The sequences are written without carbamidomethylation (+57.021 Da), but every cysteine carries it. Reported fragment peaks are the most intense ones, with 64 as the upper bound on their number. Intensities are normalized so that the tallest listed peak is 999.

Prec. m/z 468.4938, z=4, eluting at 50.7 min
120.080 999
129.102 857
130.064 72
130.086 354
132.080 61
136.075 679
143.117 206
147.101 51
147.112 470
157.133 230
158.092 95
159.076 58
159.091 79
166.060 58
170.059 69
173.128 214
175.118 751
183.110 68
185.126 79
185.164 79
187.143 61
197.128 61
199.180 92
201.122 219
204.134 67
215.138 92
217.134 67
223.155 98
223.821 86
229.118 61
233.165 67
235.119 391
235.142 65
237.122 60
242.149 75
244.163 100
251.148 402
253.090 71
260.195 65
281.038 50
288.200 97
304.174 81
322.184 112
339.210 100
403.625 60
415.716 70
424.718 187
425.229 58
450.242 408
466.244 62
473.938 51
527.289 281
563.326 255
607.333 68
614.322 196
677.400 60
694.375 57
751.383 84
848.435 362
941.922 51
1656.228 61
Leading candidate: HLAQIMESIPHSPGPTR - 0.99
Chemical formula: C81H131N25O24S; Error: -3.1 ppm; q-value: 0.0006; Protein: Glutaminyl-peptide cyclotransferase-like protein (Qpctl, Q8BH73); Species: Mus musculus; Observed mass: 1869.946 Da; Residues the ladder does not order: H1-L2, E7-I9, P13-T16
Peaks accounted for: 175.118 y1; 450.242 b4; 251.148 b2; 848.435 y8; 527.289 y5; 563.326 b5; 614.322 y6; 424.718 y8(2+); 322.184 b3; 223.155 a2; 158.092 y1-NH3; 751.383 y7; 304.174 b3-H2O; 415.716 y8-H2O(2+); 694.375 b6

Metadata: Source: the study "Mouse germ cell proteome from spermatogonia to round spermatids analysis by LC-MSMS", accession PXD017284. Species: Mus musculus. The sample: material: male germ cells; fraction: fraction 4. The digest was prepared with trypsin. Mass spectrometer Q Exactive HF, fragmentation HCD.